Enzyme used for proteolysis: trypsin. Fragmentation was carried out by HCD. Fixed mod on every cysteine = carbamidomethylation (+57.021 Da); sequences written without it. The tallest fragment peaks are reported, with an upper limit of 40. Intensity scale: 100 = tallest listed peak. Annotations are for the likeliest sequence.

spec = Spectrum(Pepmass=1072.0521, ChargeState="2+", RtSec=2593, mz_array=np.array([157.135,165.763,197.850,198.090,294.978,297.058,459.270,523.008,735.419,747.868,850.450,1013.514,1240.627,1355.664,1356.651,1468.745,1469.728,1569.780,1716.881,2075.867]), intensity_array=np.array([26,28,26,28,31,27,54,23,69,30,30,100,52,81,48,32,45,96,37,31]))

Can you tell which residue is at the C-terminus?
Arginine, written R.

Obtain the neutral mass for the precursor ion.
With 1.00728 as the proton mass, (m/z − 1.00728) × 2 = 2142.090 Da.

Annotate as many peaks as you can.
459.270: y4
735.419: y6
850.450: y7
1013.514: y8
1240.627: y10
1355.664: y11
1468.745: y12
1569.780: y13
1716.881: y14
157.135: a2

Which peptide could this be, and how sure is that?
ALQNFTIDNIYDYIGLNR, 0.99

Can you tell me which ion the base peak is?
At m/z 1013.514 the ion is y8, which denotes the last 8 residues (YDYIGLNR), charge 1+.

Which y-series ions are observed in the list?
y4, y6, y7, y8, y10, y11, y12, y13 and y14.

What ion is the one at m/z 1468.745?
What appears at m/z 1468.745 is y12, namely the last 12 residues (IDNIYDYIGLNR), charge 1+.